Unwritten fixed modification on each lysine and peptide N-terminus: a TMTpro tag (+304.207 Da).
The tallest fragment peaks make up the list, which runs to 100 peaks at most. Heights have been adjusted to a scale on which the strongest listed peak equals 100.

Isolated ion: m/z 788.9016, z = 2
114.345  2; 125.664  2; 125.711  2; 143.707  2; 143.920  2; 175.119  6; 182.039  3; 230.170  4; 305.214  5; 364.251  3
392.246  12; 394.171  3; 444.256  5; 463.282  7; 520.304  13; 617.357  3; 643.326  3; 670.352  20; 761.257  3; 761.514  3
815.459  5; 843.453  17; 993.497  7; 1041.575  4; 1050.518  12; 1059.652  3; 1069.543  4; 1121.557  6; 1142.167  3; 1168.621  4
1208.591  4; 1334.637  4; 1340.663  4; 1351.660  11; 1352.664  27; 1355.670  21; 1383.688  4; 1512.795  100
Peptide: SAGPPEPEVSM[Oxidation]R
Confidence: 0.99
Modifications: oxidation on M11
Molecular formula: C60[13C]7H110N16[15N]2O23S
Matched intensity: 38%
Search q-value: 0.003
Protein: Protein kinase C theta type (Prkcq, Q02111)
Protein's organism: Mus musculus
Precursor neutral mass: 1575.789 Da
Fragment ions: y1 (175.119) | whole tag (305.214) | a1 (364.251) | b1 (392.246) | y4-CH4SO (444.256) | b2 (463.282) | b3 (520.304) | b4 (617.357) | y6-CH4SO (670.352) | a6 (815.459) | b6 (843.453) | y9-CH4SO (993.497) | y10-CH4SO (1050.518) | b8 (1069.543) | y11-CH4SO (1121.557) | b9 (1168.621)

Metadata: The origin of the sample is Mus musculus. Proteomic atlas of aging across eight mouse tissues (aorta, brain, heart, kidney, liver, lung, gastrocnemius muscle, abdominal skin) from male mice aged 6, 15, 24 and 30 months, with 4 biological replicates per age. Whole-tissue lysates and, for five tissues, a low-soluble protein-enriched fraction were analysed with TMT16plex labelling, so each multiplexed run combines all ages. Sample conditions: strain: C57BL/6J; genotype: wild type; mixed in run: ages 6, 15, 24 and 30 months. Cleaved with trypsin. The instrument used was Orbitrap Fusion Lumos.